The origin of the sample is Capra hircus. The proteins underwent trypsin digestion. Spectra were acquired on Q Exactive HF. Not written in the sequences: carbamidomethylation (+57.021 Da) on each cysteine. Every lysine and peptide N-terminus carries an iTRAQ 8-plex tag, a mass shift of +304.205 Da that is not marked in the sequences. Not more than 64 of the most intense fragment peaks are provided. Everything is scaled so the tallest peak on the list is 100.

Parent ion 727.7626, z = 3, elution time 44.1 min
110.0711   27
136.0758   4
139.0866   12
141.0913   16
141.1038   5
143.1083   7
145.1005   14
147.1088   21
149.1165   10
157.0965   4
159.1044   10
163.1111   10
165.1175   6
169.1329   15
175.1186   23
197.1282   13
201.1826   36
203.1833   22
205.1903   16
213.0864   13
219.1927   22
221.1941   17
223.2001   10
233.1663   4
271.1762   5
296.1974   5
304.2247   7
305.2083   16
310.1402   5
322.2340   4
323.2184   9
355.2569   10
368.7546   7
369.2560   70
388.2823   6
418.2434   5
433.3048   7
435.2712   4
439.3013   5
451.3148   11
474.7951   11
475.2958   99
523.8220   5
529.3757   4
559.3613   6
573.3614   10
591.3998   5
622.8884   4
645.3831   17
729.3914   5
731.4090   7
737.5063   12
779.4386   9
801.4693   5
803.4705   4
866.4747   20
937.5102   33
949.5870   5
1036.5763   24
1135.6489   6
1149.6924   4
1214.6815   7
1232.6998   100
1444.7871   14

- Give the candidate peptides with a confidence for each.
  KPDPVVASGSSLFLR (confidence 99%)

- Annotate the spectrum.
  1232.6998: y12, 475.2958: b3^2, 369.2560: b1^2, 937.5102: y9, 1036.5763: y10, 175.1186: y1, 866.4747: y8, 169.1329: int(PV-CO), 1444.7871: y14, 213.0864: int(PD), 197.1282: int(PV), 737.5063: b1, 573.3614: b5^2, 779.4386: y7, 1214.6815: y12-H2O, 1135.6489: y11, 296.1974: int(PVV), 523.8220: b4^2, 949.5870: b3, 418.2434: y3-NH3, 271.1762: y2-NH3, 310.1402: int(PDP), 622.8884: b6^2, 435.2712: y3

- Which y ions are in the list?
  y1, y3, y7, y8, y9, y10, y11, y12 and y14.

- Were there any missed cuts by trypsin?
  It has none.